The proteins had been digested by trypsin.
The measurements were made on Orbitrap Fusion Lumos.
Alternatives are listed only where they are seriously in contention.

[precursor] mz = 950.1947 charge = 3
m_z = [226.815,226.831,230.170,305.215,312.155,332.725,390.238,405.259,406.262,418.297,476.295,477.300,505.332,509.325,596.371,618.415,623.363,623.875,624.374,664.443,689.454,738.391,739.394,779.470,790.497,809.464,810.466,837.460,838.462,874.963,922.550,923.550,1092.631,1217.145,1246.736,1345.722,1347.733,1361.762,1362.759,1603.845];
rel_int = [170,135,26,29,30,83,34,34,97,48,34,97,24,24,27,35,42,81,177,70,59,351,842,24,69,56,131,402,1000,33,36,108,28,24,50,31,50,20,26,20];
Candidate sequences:
* (tmtpro)-LSLATPVDEAWDGPLSLN(deam)GK(tmtpro)R (good)
Chemical formula: C115[13C]14H208N28[15N]4O39
Calculated mass: 2847.5628 Da
Explained intensity: 14%
Observed mass: 2847.562 Da
Matched peaks: 305.215 is tag ion, 332.725 is y3^2, 390.238 is y4^2, 418.297 is b1, 505.332 is b2, 618.415 is b3, 623.875 is y9^2, 664.443 is y3, 689.454 is b4, 779.470 is y4, 790.497 is b5, 1246.736 is y9, 1361.762 is y10, 1362.759 is y10 iso1